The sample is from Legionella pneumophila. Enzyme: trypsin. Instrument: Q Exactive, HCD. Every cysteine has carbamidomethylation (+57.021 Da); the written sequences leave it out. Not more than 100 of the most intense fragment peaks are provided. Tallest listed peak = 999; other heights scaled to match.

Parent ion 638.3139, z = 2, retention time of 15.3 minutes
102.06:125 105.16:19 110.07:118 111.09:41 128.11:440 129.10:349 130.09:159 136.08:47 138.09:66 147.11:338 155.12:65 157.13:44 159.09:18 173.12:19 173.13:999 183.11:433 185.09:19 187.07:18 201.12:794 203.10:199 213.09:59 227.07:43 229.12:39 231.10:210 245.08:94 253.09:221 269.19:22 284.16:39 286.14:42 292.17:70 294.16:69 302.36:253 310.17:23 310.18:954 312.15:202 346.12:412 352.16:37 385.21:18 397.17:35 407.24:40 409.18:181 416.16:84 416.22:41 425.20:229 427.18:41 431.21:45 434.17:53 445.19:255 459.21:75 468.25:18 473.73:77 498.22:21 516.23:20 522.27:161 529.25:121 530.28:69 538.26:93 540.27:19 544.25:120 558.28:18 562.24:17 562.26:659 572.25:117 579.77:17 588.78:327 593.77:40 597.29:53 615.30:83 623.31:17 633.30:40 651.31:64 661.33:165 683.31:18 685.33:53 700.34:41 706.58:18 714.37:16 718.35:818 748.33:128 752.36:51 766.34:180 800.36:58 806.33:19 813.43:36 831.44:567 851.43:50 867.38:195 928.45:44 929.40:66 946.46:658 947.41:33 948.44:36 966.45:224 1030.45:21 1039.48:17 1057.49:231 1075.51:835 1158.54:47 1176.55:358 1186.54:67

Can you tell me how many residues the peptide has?
11 amino acid residues.

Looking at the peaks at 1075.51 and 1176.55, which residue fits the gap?
The gap comes to 101.04. The residue that fits is threonine (T), residue mass 101.05.

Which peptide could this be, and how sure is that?
VTEDLGVHDYK
Conf.: 99%
Runners-up: nothing close

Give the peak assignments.
102.06 imm E | 110.07 imm H | 129.10 y1-18 | 130.09 y1-17 | 136.08 imm Y | 147.11 y1 | 173.13 a2 | 183.11 b2-18 | 201.12 b2 | 203.10 int(TE-28) | 213.09 int(TE-18) | 227.07 int(ED-18) | 229.12 int(DL) | 231.10 int(TE) | 245.08 int(ED) | 253.09 int(HD) | 286.14 int(DLG) | 292.17 y2-18 | 294.16 int(GVH) | 310.18 y2 | 312.15 b3-18 | 346.12 int(TED) | 352.16 int(VHD) | 385.21 int(DLGV) | 407.24 int(LGVH) | 409.18 int(GVHD) | 416.16 int(HDY) | 416.22 y7^2 | 425.20 y3 | 427.18 b4-18 | 445.19 b4 | 459.21 int(TEDL) | 473.73 y8^2 | 529.25 y9-18^2 | 530.28 a5 | 538.26 y9^2 | 540.27 b5-18 | 544.25 y4-18 | 558.28 b5 | 562.26 y4 | 579.77 y10-18^2 | 588.78 y10^2 | 597.29 b6-18 | 615.30 b6 | 661.33 y5 | 700.34 y6-18 | 714.37 b7 | 718.35 y6 | 813.43 y7-18 | 831.44 y7 | 851.43 b8 | 928.45 y8-18 | 946.46 y8 | 948.44 b9-18 | 966.45 b9 | 1057.49 y9-18 | 1075.51 y9 | 1158.54 y10-18 | 1176.55 y10

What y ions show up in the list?
y1, y2, y3, y4, y5, y6, y7, y8, y9 and y10.

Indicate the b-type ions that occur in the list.
b2, b4, b5, b6, b7, b8 and b9.

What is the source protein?
Phosphatidylglycerophosphatase A (pgpA, A0A378K259), residues 72 to 82 (not unique: other genes encoding it, 3).

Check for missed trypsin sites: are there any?
It has none.